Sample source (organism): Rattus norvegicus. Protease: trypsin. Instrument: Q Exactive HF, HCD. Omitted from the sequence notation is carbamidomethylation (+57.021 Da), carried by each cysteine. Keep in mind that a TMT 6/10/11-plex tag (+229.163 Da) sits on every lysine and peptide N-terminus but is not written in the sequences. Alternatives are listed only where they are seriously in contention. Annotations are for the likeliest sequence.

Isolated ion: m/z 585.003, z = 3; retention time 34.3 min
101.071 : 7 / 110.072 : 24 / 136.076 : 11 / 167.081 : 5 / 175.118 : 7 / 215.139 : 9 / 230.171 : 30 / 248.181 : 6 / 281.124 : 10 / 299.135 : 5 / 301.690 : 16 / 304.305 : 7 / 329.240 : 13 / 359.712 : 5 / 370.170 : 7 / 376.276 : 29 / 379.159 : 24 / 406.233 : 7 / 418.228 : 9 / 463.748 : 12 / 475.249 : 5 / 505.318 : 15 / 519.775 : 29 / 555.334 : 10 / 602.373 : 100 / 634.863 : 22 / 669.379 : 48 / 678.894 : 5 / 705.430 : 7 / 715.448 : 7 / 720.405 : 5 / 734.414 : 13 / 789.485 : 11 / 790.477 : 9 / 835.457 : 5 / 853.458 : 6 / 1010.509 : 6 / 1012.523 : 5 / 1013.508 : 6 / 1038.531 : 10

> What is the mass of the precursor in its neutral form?
The neutral mass is 1751.987 Da, from (m/z − 1.00728) × 3.

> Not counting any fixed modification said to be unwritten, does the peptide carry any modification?
Nope.

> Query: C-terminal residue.
It is lysine (K).

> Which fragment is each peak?
376.276  y1 +K
505.318  y2 +E
602.373  y3 +P
301.690  y3^2+
715.448  y4 +L
329.240  b1 +V
555.334  b3 +PE
669.379  b4 +N
853.458  b6 +PS
1038.531  b8 +NA
835.457  b6-H2O
281.124  int NPS-H2O
299.135  int NPS
370.170  int PSNA
230.171  tag ion

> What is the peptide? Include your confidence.
VPENPSNALPEK
P(correct): 99%
Other possibilities: none found